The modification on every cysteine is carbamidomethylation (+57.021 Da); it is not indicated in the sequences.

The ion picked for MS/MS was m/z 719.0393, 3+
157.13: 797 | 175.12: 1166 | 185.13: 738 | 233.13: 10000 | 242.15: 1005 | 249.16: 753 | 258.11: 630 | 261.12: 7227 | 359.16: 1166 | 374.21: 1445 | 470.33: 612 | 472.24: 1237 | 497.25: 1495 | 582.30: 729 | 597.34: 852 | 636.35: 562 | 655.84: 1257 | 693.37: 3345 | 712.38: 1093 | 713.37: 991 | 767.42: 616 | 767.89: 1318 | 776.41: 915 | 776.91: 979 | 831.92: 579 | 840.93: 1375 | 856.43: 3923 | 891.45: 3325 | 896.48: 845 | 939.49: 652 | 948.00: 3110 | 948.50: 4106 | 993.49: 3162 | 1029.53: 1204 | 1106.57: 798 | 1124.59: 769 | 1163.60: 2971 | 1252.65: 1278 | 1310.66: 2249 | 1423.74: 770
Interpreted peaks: 175.12 y1; 233.13 a2; 242.15 internal QL; 258.11 internal EQ; 261.12 b2; 359.16 internal TEQ; 374.21 b3; 472.24 internal LTEQ; 497.25 y8²⁺; 582.30 y10²⁺; 636.35 y5; 655.84 y11²⁺; 693.37 y6; 712.38 y12²⁺; 713.37 parent-NH3³⁺; 767.89 y13-NH3²⁺; 776.41 y13²⁺; 776.91 y13²⁺+i; 831.92 y14-H2O²⁺; 840.93 y14²⁺; 856.43 y7; 891.45 y15²⁺; 939.49 y16-NH3²⁺; 948.00 y16²⁺; 948.50 y16²⁺+i; 993.49 y8; 1029.53 y17²⁺; 1106.57 y9; 1163.60 y10; 1310.66 y11; 1423.74 y12
Proposed peptide: PYLTEQLFGLHYGANYLR
Estimated confidence: 0.99
Mods: none | Theoretical neutral mass: 2154.0898 Da | Error: +2.9 ppm | From protein: Vitellogenin (PSYICH_LOCUS4678, A0A9P0GB72) | Position in protein: 754-771 | Order taken from the database: A14-L17

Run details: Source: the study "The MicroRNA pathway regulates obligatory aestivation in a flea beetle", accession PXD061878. Species sampled: Psylliodes chrysocephalus. Conditions of this sample: material: whole body, adult females (pool of 4). Digest: trypsin. These are HCD spectra acquired on Q Exactive.